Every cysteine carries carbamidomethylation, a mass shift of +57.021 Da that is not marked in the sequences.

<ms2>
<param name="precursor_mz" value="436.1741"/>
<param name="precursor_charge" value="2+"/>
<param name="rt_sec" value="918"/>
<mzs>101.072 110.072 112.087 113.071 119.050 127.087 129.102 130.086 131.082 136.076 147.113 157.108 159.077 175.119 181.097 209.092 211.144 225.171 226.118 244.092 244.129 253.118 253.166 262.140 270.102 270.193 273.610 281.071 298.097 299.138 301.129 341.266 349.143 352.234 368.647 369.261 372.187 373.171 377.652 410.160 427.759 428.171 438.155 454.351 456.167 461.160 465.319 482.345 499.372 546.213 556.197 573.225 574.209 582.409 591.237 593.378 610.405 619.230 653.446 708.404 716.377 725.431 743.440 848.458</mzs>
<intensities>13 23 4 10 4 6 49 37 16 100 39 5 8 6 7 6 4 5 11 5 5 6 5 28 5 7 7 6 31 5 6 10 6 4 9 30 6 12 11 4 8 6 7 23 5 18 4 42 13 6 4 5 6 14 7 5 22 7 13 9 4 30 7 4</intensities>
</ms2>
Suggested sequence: no confident match
Precursor neutral mass: 870.334 Da

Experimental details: The sample was prepared from Homo sapiens. Conditions of this sample: material: brain microvessels; extract: tryptic peptides (FASP). Cleavage enzyme: trypsin. For these measurements the instrument was Q Exactive HF and fragmentation was done by HCD.